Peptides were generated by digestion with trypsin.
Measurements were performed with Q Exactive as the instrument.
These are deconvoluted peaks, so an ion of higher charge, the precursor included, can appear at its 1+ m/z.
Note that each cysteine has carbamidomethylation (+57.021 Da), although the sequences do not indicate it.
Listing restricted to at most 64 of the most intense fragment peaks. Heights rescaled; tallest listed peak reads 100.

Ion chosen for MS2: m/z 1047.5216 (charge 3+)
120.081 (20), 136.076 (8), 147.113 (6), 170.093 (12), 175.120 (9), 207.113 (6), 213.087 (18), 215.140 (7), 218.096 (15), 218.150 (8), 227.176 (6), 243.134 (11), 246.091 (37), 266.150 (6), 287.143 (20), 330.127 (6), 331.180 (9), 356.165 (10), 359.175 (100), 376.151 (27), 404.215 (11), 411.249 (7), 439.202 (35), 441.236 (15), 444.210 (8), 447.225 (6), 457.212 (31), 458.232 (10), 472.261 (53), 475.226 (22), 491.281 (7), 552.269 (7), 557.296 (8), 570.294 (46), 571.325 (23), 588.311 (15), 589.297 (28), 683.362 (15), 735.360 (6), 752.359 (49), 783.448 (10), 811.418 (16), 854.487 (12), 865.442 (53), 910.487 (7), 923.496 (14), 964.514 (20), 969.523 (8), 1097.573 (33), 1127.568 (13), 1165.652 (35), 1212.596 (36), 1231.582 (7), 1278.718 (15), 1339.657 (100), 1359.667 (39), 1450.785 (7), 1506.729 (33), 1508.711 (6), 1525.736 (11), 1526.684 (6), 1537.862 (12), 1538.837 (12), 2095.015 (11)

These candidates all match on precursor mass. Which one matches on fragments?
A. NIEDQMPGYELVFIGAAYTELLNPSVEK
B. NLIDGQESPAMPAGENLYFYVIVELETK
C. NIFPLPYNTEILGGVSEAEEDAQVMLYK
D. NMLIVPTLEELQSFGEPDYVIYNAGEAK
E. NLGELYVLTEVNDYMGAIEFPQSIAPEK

D.

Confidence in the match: 99%
Interpreted peaks: {"147.113": "y1", "218.150": "y2", "404.215": "y4", "589.297": "y6", "752.359": "y7", "865.442": "y8", "964.514": "y9", "1127.568": "y10", "1339.657": "y12", "246.091": "b2", "359.175": "b3", "472.261": "b4", "571.325": "b5", "218.096": "a2", "331.180": "a3", "213.087": "internal PD", "215.140": "internal TL", "227.176": "internal LI", "243.134": "internal LE", "376.151": "internal PDY", "441.236": "internal PTLE", "683.362": "internal PTLEEL", "120.081": "imm F", "136.076": "imm Y"}